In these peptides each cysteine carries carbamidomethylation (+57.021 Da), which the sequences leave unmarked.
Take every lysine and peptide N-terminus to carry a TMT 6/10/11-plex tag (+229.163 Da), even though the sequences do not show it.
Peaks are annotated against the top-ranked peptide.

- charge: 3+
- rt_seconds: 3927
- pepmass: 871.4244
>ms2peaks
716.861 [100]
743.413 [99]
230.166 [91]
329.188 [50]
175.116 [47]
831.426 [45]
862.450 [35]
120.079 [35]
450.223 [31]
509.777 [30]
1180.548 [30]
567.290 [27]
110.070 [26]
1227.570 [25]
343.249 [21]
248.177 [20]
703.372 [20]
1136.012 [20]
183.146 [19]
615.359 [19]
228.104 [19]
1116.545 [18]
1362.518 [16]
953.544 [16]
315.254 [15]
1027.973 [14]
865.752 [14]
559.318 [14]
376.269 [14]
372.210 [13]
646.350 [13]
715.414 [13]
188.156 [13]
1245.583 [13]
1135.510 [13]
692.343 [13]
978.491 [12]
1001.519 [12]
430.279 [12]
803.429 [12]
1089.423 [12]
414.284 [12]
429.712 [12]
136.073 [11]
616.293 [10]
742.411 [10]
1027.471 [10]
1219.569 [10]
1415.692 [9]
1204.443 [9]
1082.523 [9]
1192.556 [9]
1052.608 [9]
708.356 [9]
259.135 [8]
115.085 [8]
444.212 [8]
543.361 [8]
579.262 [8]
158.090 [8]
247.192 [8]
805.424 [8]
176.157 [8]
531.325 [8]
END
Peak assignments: 175.116 -> y1 +R, 450.223 -> y4 +SST, 579.262 -> y5 +E, 692.343 -> y6 +L, 805.424 -> y7 +L, 862.450 -> y8 +G, 509.777 -> y9++ +R, 567.290 -> y10++ +D, 716.861 -> y13++ +GLE, 1027.471 -> y19++, 1135.510 -> y21++ +SE, 343.249 -> b1 +I, 430.279 -> b2 +S, 559.318 -> b3 +E, 646.350 -> b4 +S, 703.372 -> b5 +G, 831.426 -> b6 +Q, 978.491 -> b7 +F, 1180.548 -> b9 +SD, 158.090 -> y1-NH3, 259.135 -> y2-NH3, 1001.519 -> y9-NH3, 1116.545 -> y10-NH3, 1245.583 -> y11-NH3, 1415.692 -> y13-NH3, 1219.569 -> b10-H2O, 315.254 -> a1, 531.325 -> a3, 803.429 -> a6, 865.752 -> parent-NH3+++, 120.079 -> F immonium, 230.166 -> cleaved tag, 1027.973 -> y19++ M+1, 1136.012 -> y21++ M+1
Putative IDs:
* ISESGQFSDGLEDRGLLESSTR | almost certain, 99%
Chemical formula: C106[13C]4H179N30[15N]O42
Monoisotopic mass: 2611.2928 Da
Mass error: -15.9 ppm
Explained intensity: 60%
Cleavages seen: 16 of 21
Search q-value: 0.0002
Organism: Mus musculus
Neutral mass: 2611.251 Da
Residues whose order the peaks leave open: S8-D9, G10-E12, S19-T21

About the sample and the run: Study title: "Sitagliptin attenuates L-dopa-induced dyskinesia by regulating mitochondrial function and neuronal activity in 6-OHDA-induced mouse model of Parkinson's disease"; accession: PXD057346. Species: Mus musculus. Sample conditions: run type: fraction series; material: striatum; mixed conditions: vehicle + L-dopa and sitagliptin + L-dopa; fraction: fraction 07. Protein cleavage by trypsin. Instrument = Orbitrap Exploris 240; fragmentation = HCD.